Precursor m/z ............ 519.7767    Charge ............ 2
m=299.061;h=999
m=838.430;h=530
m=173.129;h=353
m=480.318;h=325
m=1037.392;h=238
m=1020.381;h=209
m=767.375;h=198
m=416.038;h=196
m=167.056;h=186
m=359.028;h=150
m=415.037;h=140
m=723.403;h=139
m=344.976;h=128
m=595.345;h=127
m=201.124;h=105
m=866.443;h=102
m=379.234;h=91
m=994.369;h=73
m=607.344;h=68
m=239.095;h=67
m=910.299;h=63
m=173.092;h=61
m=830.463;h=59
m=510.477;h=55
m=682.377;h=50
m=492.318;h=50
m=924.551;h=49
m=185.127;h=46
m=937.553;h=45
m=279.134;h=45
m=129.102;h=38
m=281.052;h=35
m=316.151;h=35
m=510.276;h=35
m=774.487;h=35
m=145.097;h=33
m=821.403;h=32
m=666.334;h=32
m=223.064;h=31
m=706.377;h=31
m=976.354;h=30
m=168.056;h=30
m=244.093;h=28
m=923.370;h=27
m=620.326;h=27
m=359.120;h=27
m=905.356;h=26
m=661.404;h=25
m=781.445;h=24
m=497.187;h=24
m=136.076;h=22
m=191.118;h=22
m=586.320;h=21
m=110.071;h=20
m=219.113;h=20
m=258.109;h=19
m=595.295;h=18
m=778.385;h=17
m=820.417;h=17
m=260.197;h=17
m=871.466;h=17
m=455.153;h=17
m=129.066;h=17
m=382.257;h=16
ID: SLDQDPVVR(+10.01)
P(correct): 0.99
Chemical formula: C37[13C]6H73N9[15N]4O16
Bond coverage: 5 of 8
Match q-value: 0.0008
Order taken from the database: S1-L2, P6-V8
Fragment ions: 173.129: a2, 185.127: y1, 201.124: b2, 316.151: b3, 359.120: DQD internal, 480.318: y4, 595.345: y5, 706.377: y6-NH3, 723.403: y6, 820.417: y7-H2O, 821.403: y7-NH3, 838.430: y7

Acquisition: Sample from Homo sapiens. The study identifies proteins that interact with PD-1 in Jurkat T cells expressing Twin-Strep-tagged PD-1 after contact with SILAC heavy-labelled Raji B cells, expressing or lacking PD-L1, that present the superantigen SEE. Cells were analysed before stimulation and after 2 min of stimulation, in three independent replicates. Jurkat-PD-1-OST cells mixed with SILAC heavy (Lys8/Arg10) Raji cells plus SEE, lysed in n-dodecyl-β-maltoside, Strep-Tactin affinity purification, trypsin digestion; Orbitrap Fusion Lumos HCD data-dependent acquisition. Conditions of this sample: strain: Jurkat T cells with heavy-labelled Raji B cells; material: PD-1-OST affinity-purified complexes from cell lysate; extract: Strep-Tactin affinity purification. Digestion protease: trypsin. The experiment used Orbitrap Fusion Lumos as its mass spectrometer. Fragments with a clear isotope pattern were recalculated as singly charged ions.